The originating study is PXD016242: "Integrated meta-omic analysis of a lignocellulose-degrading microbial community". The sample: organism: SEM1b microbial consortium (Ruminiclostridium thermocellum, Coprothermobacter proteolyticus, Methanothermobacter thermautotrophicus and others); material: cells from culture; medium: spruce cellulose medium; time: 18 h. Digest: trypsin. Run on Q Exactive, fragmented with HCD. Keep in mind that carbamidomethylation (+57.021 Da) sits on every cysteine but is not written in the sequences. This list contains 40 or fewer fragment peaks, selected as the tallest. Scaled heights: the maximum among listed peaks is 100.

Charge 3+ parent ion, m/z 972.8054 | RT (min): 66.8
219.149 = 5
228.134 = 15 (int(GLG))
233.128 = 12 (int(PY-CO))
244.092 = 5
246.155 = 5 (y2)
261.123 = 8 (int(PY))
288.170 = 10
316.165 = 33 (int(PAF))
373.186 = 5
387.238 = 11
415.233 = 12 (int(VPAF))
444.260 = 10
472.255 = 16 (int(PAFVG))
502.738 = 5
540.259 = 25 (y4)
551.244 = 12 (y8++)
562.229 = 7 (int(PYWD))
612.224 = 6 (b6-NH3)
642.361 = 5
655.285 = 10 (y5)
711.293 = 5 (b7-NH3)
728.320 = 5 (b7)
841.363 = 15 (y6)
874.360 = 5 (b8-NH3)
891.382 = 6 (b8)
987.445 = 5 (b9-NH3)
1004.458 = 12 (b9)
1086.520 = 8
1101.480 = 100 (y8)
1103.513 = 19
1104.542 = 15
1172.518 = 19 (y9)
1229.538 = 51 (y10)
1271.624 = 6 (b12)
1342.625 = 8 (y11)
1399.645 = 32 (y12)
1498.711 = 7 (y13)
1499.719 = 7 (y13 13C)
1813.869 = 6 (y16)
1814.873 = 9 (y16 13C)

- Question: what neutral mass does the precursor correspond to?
  It comes to 2915.394 Da, via (m/z − 1.00728) × 3.

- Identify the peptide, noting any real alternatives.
  VEDNNGVYLVPAFVGLGAPYWDMYAR (0.99)

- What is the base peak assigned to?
  That's y8 at m/z 1101.480, in other words the last 8 residues (PYWDMYAR), charge 1+.

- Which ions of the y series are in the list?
  y2, y4, y5, y6, y8, y9, y10, y11, y12, y13 and y16.

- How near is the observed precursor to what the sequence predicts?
  From the calculated m/z, 972.8057, an error of -0.3 ppm follows.